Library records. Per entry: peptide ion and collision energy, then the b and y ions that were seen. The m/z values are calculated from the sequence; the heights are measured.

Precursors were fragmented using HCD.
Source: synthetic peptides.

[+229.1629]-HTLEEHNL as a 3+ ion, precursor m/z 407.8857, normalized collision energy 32
132.102 8 y1
184.118 32 b1++
234.642 25 b2++
246.145 11 y2
291.184 7 b3++
355.705 26 b4++
367.229 100 b1
383.204 20 y3
420.227 30 b5++
468.277 56 b2
488.756 30 b6++
512.246 6 y4
545.778 5 b7++
581.361 14 b3
641.289 19 y5
710.403 30 b4
754.373 5 y6
839.446 59 b5

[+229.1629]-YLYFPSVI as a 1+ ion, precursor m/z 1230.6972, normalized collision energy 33
231.170 2 y2
393.234 41 b1
415.255 6 y4
506.318 69 b2
562.324 3 y5
669.381 100 b3
816.449 56 b4
913.502 2 b5
1000.534 7 b6
1099.603 2 b7

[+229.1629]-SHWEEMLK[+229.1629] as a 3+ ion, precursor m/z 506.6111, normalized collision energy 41
227.634 7 b2++
317.202 37 b1
320.674 20 b3++
376.276 53 y1
385.195 21 b4++
449.716 11 b5++
454.261 100 b2
489.360 39 y2
620.400 18 y3
640.340 11 b3
749.443 13 y4
769.383 7 b4
878.485 6 y5
898.426 5 b5

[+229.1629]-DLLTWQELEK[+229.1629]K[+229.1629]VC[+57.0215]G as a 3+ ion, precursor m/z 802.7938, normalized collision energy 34
236.070 5 y2
345.197 100 b1
458.281 75 b2
525.331 48 y5++
571.365 73 b3
589.852 18 y6++
646.394 50 y7++
672.413 58 b4
692.396 40 y4
710.915 20 y8++
774.945 17 y9++
857.993 17 b10++
858.492 25 b5
867.984 38 y10++
918.508 28 y11++
975.050 20 y12++
986.551 22 b6
1031.592 22 y13++
1049.654 18 y5
1115.593 25 b7
1178.697 17 y6
1228.677 7 b8
1357.720 10 b9
1420.823 10 y8

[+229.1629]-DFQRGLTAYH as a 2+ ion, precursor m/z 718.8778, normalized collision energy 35
156.077 100 y1
319.140 13 y2
345.197 17 b1
390.177 3 y3
417.227 1 b5++
473.769 2 b6++
491.225 3 y4
492.266 4 b2
524.293 7 b7++
559.811 14 b8++
620.324 5 b3
641.343 11 b9++
661.330 2 y6
776.425 2 b4
817.432 3 y7
1047.578 2 b7
1092.558 7 y9
1118.616 6 b8
1281.679 12 b9